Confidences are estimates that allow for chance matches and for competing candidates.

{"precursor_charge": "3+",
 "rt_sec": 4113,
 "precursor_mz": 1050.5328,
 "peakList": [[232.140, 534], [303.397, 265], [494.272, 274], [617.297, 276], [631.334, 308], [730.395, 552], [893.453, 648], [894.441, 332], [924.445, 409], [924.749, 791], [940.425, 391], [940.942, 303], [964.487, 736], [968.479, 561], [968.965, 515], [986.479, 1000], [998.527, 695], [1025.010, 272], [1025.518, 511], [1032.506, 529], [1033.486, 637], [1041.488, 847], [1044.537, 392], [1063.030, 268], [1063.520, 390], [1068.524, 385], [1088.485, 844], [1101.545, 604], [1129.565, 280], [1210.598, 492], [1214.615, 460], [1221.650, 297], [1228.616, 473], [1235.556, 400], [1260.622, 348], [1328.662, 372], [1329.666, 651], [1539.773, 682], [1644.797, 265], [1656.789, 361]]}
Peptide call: VSGHLHVGHTPVHFTDVDLHAYIVGNDGR
Match confidence: 99%
PTMs: none
Monoisotopic mass: 3148.5591 Da
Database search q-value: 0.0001
Protein match: Nidogen-2 (NID2, Q14112)
Location: 536-564
Protein's organism: Homo sapiens
Peak identities:
y2+	232.140
b5+	494.272
y6+	617.297
b6+	631.334
b7+	730.395
y8+	893.453
y9+	964.487
b18++	968.479
b19++	1025.010
b10+	1025.518
precursor-H2O+++	1044.537
y19++	1063.030
y10+	1101.545
b22++	1210.598
y11+	1214.615
b12+	1221.650
y24++	1328.662
y12+	1329.666
y15+	1644.797

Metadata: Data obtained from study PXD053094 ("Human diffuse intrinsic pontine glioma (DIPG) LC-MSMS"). Sampled organism(s): Homo sapiens. Sample conditions: material: anti-Flag immunoprecipitate from whole-cell lysate; extract: Flag affinity pull-down, SDS-PAGE gel bands. The protease here was trypsin. MS instrument: Q Exactive HF | fragmentation: HCD.